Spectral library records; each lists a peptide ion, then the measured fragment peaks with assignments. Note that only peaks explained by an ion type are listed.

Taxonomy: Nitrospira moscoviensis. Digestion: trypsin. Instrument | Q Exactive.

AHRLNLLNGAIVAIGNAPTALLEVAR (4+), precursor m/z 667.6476
242.151 ... 0.211 [int(GAI)]
243.109 ... 0.207 [int(NGA)]
345.226 ... 0.133 [y3]
353.216 ... 0.188 [b6^2]
356.193 ... 0.128 [int(LNGA)]
474.270 ... 0.255 [y4]
485.297 ... 0.218 [y9^2]
495.287 ... 0.383 [b9^2]
530.806 ... 0.707 [b10^2]
587.351 ... 0.752 [y5]
592.334 ... 0.127 [b5]
636.883 ... 0.337 [b12^2]
672.396 ... 0.171 [b13^2]
672.902 ... 0.172 [b13^2 13C]
700.437 ... 0.252 [y6]
705.422 ... 0.174 [b6]
771.477 ... 0.217 [y7]
872.527 ... 0.300 [y8]
951.559 ... 0.140 [y9-18]
969.577 ... 1.000 [y9]
1060.598 ... 0.221 [b10]
1173.694 ... 0.167 [b11]
1211.682 ... 0.125 [y12]
ID confidence: fairly high, 90%